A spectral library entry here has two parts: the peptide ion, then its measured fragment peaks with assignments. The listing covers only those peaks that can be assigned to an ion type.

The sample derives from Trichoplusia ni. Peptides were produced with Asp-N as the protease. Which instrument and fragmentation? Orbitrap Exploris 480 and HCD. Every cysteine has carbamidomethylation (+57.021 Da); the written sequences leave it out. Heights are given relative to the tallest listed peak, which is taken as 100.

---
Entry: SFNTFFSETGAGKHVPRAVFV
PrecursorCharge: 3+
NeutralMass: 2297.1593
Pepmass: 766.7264
mz: [207.113, 851.457, 688.415, 777.925, 120.081, 924.543, 924.992, 235.108, 976.020, 787.479, 1032.538, 1237.717, 450.199, 1024.027, 1109.660, 216.098, 975.523, 432.188, 1554.843, 669.886, 345.156, 188.103, 842.448, 198.088, 1023.529, 363.167, 1180.701, 734.410, 1701.923, 349.151, 262.120, 915.988, 967.010, 1052.638, 1338.762, 555.331, 295.145, 591.356]
rel_int: [100, 65, 57, 49, 41, 35, 30, 25, 21, 20, 19, 17, 14, 13, 13, 12, 11, 9, 9, 9, 8, 7, 6, 6, 6, 6, 6, 6, 6, 6, 5, 5, 4, 4, 4, 4, 4, 4]
label: ["a2", "y16++", "y6", "y15++", "Imm-F", "y8", "y17++", "b2", "y18++ iso1", "y7", "y19++", "y12", "b4", "y19-NH3++", "y10", "int(NT)", "y18++", "b4-H2O", "y15", "y13++", "int(FNT-H2O)", "int(NT-CO)", "y16-H2O++", "int(NT-H2O)", "y19-H2O++", "int(FNT)", "y11", "y14++", "y16", "b3", "int(FN)", "y17-H2O++", "y18-NH3++", "y9", "y13", "y10++", "int(FF)", "y5"]
Match confidence: firm, 99%

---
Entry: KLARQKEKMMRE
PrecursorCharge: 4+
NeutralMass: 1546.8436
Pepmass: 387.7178
mz: [473.924, 566.243, 383.462, 435.202, 383.712, 436.231, 694.338, 427.765, 597.384, 653.841, 645.326, 823.383, 347.673, 419.253, 304.162, 403.189, 609.808, 854.521, 287.135, 283.625, 339.158, 418.759, 148.061]
rel_int: [100, 47, 43, 41, 32, 25, 19, 14, 12, 12, 8, 6, 6, 4, 4, 4, 4, 3, 3, 3, 3, 3, 3]
label: ["y11+++", "y4", "parent-NH3++++", "y3", "parent-NH3++++ iso1", "y10+++", "y5", "b7++", "b5", "y10++", "y10-NH3++", "y6", "y5++", "b7-NH3++", "y2", "y6-H2O++", "y9-NH3++", "b7", "y2-NH3", "y4++", "y5-NH3++", "b7-H2O++", "y1"]
Match confidence: firm, 99%